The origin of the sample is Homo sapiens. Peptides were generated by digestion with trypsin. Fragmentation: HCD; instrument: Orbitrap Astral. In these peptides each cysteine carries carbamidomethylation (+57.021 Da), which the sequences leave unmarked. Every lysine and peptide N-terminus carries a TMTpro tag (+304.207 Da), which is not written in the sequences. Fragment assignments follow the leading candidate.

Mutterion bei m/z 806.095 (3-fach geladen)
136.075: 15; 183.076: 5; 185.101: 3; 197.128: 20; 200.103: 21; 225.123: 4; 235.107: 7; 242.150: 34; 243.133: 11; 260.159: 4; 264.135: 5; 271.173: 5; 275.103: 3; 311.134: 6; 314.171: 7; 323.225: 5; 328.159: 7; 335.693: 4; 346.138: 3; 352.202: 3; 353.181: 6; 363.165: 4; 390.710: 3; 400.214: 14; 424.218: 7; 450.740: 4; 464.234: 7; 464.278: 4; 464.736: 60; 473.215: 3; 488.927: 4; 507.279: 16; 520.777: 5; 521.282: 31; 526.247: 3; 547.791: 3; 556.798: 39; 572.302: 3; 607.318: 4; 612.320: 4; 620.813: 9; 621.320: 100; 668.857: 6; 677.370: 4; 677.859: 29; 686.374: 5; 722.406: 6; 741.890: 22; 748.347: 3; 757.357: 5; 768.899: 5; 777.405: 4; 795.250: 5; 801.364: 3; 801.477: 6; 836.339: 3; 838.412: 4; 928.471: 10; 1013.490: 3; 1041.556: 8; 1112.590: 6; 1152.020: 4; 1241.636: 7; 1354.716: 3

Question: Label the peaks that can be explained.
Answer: 621.320 is b8^2+, 464.736 is b5^2+, 556.798 is b7^2+, 242.150 is y2-H2O, 521.282 is b6^2+, 677.859 is b9^2+, 741.890 is b10^2+, 200.103 is internal QA, 136.075 is imm Y, 400.214 is b4^2+, 243.133 is y2-NH3, 928.471 is b5, 1041.556 is b6, 1241.636 is b8, 235.107 is internal YA, 314.171 is y3-NH3, 328.159 is internal QAQ, 1112.590 is b7, 668.857 is b9-H2O^2+, 271.173 is b2^2+, 768.899 is b11-NH3^2+, 260.159 is y2, 612.320 is b8-H2O^2+, 363.165 is internal QYA, 335.693 is b3^2+, 777.405 is b11^2+, 547.791 is b7-H2O^2+, 1354.716 is b9

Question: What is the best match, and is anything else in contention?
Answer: VHEEEIAELQAQIQYAQI, probability 99%

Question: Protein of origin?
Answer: Neurofilament light polypeptide (NEFL, P07196), residues 226 to 243.

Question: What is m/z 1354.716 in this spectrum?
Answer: What appears at m/z 1354.716 is b9, namely the first 9 residues (VHEEEIAEL), charge 1+.